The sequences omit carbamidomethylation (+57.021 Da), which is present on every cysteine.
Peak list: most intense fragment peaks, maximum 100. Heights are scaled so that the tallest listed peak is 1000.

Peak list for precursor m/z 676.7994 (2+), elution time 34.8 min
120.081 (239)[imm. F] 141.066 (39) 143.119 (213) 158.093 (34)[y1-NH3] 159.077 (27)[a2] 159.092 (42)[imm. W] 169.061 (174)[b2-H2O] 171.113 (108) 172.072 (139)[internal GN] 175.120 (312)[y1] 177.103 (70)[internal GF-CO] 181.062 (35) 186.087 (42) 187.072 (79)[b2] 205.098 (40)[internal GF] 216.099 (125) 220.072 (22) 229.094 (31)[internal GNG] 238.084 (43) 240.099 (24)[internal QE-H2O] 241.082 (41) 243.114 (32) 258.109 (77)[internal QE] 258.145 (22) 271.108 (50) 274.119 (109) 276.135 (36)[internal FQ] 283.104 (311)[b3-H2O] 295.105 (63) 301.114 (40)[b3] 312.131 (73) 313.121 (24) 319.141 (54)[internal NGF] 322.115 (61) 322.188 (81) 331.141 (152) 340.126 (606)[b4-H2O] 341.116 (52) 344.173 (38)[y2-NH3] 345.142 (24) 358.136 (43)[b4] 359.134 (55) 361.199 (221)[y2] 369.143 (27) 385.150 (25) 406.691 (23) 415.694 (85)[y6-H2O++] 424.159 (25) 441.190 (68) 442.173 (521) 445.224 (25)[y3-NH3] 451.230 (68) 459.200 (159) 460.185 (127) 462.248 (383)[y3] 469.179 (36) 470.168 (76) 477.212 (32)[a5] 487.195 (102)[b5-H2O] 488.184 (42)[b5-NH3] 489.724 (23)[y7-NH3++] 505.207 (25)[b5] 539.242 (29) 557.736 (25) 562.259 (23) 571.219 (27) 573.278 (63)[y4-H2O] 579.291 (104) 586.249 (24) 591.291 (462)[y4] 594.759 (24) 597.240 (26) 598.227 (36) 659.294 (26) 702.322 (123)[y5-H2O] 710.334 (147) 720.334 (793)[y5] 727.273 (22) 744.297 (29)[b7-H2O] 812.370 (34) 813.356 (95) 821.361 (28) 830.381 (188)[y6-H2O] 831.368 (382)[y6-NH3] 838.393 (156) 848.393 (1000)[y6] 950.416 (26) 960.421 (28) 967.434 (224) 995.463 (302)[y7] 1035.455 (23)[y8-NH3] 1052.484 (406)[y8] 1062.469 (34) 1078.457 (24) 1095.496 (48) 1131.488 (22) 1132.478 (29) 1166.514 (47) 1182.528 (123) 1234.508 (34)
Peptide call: EGNGFQEETWR, 99%
Modifications: none | Molecular formula: C58H81N17O21 | Intensity explained: 64% | Protein match: Cyclic GMP-AMP synthase (CGAS, Q8N884) | Protein's organism: Homo sapiens | Measured neutral mass: 1351.584 Da

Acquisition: Sample source (organism): Homo sapiens. Protease used: trypsin. The instrument in this experiment was Q Exactive; ions were fragmented by HCD.